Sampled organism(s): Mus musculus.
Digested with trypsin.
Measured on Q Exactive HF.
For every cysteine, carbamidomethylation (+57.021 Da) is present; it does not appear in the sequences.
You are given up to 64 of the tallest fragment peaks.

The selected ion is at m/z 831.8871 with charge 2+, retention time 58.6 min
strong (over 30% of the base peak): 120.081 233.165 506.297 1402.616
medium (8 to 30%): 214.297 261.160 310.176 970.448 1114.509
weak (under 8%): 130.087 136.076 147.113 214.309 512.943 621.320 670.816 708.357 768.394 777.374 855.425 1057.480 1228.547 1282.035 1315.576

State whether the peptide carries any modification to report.
No, nothing to report.

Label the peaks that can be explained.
{"120.081": "immonium F", "130.087": "y1-NH3", "136.076": "immonium Y", "147.113": "y1", "233.165": "a2", "261.160": "b2", "310.176": "y2", "506.297": "y4", "621.320": "y5", "708.357": "y6", "855.425": "y7", "970.448": "y8", "1057.480": "y9", "1114.509": "y10", "1228.547": "y11", "1315.576": "y12", "1402.616": "y13"}

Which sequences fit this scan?
FISSNGSDFSDPVYK - very strong

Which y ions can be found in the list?
y1, y2, y4, y5, y6, y7, y8, y9, y10, y11, y12 and y13.

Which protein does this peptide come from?
3'-5' exoribonuclease 1 (Eri1, Q7TMF2), residues 49 to 63.

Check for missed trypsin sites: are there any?
No, none.

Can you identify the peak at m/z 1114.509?
That peak, m/z 1114.509, is y10: the last 10 residues (GSDFSDPVYK), charge 1+.